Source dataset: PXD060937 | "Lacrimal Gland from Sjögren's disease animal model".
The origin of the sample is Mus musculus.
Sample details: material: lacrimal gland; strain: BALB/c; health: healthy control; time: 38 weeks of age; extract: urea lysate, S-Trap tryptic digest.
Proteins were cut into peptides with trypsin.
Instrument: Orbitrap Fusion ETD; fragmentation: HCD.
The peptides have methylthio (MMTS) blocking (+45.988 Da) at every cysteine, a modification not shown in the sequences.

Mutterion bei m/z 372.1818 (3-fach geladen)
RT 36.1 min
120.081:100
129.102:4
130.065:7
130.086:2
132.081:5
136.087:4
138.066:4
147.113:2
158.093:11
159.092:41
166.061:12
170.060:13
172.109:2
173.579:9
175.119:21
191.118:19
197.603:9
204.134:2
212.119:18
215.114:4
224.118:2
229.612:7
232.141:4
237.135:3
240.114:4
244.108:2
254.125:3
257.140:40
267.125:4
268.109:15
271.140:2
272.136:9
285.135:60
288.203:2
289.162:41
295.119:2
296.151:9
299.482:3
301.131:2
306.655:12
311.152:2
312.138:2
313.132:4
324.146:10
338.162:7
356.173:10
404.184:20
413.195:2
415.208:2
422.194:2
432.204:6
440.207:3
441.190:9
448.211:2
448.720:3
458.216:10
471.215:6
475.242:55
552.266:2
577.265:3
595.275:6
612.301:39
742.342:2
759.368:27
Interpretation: AFHFHWGGR
Estimated probability: 99%
PTMs: none | Precursor error: -1.9 ppm | Intensity explained: 76% | Bond coverage: 7 of 8
Assignments:
120.081:100 <F immonium>
129.102:4 <n/a>
130.065:7 <n/a>
130.086:2 <n/a>
132.081:5 <n/a>
136.087:4 <n/a>
138.066:4 <n/a>
147.113:2 <n/a>
158.093:11 <y1-NH3>
159.092:41 <W immonium>
166.061:12 <n/a>
170.060:13 <n/a>
172.109:2 <n/a>
173.579:9 <n/a>
175.119:21 <y1>
191.118:19 <a2>
197.603:9 <n/a>
204.134:2 <n/a>
212.119:18 <n/a>
215.114:4 <y2-NH3>
224.118:2 <n/a>
229.612:7 <y4-NH3^2>
232.141:4 <y2>
237.135:3 <n/a>
240.114:4 <n/a>
244.108:2 <int. WG>
254.125:3 <n/a>
257.140:40 <int. FH-CO>
267.125:4 <n/a>
268.109:15 <n/a>
271.140:2 <n/a>
272.136:9 <y3-NH3>
285.135:60 <int. FH>
288.203:2 <n/a>
289.162:41 <y3>
295.119:2 <n/a>
296.151:9 <int. HW-CO>
299.482:3 <y7^3>
301.131:2 <int. WGG>
306.655:12 <y5^2>
311.152:2 <n/a>
312.138:2 <n/a>
313.132:4 <n/a>
324.146:10 <int. HW>
338.162:7 <b3-H2O>
356.173:10 <b3>
404.184:20 <n/a>
413.195:2 <n/a>
415.208:2 <n/a>
422.194:2 <int. HFH>
432.204:6 <int. FHF>
440.207:3 <y7-NH3^2>
441.190:9 <n/a>
448.211:2 <n/a>
448.720:3 <y7^2>
458.216:10 <y4-NH3>
471.215:6 <int. FHW>
475.242:55 <y4>
552.266:2 <n/a>
577.265:3 <n/a>
595.275:6 <y5-NH3>
612.301:39 <y5>
742.342:2 <y6-NH3>
759.368:27 <y6>